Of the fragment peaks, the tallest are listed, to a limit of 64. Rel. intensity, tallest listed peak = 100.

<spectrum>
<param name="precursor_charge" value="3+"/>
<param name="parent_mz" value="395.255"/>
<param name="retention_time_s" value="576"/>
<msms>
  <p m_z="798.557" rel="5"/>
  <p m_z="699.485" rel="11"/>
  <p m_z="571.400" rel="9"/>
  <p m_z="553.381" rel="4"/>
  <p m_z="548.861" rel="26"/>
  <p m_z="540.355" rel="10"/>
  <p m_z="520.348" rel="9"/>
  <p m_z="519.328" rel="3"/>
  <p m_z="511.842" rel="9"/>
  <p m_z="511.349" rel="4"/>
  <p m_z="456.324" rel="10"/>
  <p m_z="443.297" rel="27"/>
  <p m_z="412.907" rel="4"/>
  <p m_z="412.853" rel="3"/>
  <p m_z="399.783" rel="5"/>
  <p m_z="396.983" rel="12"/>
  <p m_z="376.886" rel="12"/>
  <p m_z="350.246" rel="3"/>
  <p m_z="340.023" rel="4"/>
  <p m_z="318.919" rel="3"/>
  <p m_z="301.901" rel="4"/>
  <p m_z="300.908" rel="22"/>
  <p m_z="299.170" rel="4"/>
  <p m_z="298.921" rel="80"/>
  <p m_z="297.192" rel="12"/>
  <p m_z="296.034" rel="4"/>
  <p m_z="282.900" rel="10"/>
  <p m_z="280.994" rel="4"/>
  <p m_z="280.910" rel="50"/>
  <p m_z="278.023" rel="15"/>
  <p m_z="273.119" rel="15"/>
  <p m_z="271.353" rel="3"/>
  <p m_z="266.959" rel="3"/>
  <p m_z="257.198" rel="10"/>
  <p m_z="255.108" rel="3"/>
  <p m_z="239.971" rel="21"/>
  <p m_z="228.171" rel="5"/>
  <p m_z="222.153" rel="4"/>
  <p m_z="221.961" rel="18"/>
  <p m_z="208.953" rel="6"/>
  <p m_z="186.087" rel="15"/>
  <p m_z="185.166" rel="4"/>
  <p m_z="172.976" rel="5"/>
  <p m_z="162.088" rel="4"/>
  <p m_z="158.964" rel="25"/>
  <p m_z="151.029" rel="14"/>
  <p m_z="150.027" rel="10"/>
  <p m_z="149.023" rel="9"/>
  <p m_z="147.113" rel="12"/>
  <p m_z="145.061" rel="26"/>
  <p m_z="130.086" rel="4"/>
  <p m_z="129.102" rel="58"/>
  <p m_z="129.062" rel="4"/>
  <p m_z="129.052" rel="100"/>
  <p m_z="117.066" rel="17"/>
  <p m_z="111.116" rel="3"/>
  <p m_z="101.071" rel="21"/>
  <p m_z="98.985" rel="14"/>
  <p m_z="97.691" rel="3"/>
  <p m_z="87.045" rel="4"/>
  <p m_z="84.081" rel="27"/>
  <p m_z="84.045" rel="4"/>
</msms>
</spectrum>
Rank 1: SGQIVKKPAKK
Probability: 99%
Mods: none; Molecular formula: C53H98N16O14; Share of listed intensity explained: 41%
Matched peaks: 147.113 (y1 +K), 443.297 (y4 +PAK), 222.153 (y4²⁺), 571.400 (y5 +K), 699.485 (y6 +K), 350.246 (y6²⁺), 798.557 (y7 +V), 399.783 (y7²⁺), 456.324 (y8²⁺ +I), 520.348 (y9²⁺ +Q), 548.861 (y10²⁺ +G), 145.061 (b2 +SG), 273.119 (b3 +Q), 519.328 (b10²⁺), 129.102 (y1-H2O), 130.086 (y1-NH3), 257.198 (y2-H2O), 511.842 (y9-NH3²⁺), 540.355 (y10-NH3²⁺), 255.108 (b3-H2O), 117.066 (a2), 297.192 (KPA internal), 299.170 (GQI internal), 84.045 (immonium Q-NH3), 84.081 (immonium K-NH3), 101.071 (immonium Q)

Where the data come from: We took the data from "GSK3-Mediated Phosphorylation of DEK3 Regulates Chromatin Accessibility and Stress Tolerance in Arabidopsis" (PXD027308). Sample source (organism): Arabidopsis thaliana. Recorded for this sample: material: seedling nuclei; time: 10 days old; genotype: DEK3 T313D-GFP (phospho-mimic); treatment: GFP immunoprecipitation; extract: anti-GFP pull-down of cross-linked nuclear extract. Proteolysis: trypsin. Which instrument and fragmentation? Q Exactive and HCD.